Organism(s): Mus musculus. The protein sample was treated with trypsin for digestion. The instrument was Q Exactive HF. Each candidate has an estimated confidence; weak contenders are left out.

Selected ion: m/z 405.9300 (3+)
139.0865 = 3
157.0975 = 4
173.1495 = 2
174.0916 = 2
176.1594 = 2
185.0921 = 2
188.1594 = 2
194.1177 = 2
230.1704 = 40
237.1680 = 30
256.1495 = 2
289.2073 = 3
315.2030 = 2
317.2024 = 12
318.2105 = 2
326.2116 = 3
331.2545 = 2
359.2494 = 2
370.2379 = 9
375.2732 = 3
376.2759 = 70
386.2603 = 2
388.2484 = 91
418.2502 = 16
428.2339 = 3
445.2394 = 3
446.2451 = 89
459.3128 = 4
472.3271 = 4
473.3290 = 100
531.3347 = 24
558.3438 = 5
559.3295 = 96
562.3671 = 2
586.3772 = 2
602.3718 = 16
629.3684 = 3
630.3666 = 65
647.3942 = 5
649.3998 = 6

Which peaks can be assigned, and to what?
230.1704 (intact tag) | 237.1680 (y_2(2+)) | 289.2073 (a_1) | 317.2024 (b_1) | 359.2494 (y_1-17) | 376.2759 (y_1) | 418.2502 (a_2) | 428.2339 (b_2-18) | 446.2451 (b_2) | 473.3290 (y_2) | 531.3347 (a_3) | 559.3295 (b_3) | 602.3718 (a_4) | 630.3666 (b_4)

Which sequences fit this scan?
(+229.16)-SELAIPK(+229.16) (confident, 99%)

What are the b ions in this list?
b1, b2, b3 and b4.